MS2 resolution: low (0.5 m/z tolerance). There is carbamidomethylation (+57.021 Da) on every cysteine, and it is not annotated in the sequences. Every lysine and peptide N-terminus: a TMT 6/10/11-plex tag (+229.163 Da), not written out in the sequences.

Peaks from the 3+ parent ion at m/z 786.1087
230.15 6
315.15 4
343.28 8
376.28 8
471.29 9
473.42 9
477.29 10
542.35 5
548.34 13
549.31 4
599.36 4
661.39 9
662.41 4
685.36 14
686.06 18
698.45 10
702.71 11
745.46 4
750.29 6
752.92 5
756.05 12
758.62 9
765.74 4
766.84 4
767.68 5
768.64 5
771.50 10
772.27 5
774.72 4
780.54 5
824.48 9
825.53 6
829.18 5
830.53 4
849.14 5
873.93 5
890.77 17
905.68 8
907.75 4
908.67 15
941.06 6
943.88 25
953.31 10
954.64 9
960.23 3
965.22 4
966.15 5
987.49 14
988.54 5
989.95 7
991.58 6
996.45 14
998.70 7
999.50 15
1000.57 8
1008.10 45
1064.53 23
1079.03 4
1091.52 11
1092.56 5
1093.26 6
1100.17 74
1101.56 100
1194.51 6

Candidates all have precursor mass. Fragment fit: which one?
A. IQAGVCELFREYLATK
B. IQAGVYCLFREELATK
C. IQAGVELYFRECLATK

Option A.

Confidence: near certain
Ions assigned: a(1) 315.15, b(1) 343.28, y(1) 376.28, b(2) 471.29, y(2) 477.29, b(3) 542.35, y(3) 548.34, y(3) isotope 549.31, b(4) 599.36, y(4) 661.39, y(4) isotope 662.41, y(9)++ 685.36, b(5) 698.45, b(10)++ 702.71, b(11)++ 766.84, y(5) 824.48, y(5) isotope 825.53, y(14)++ 943.88, b(7) 987.49, b(7) isotope 988.54, y(7)-H2O 1091.52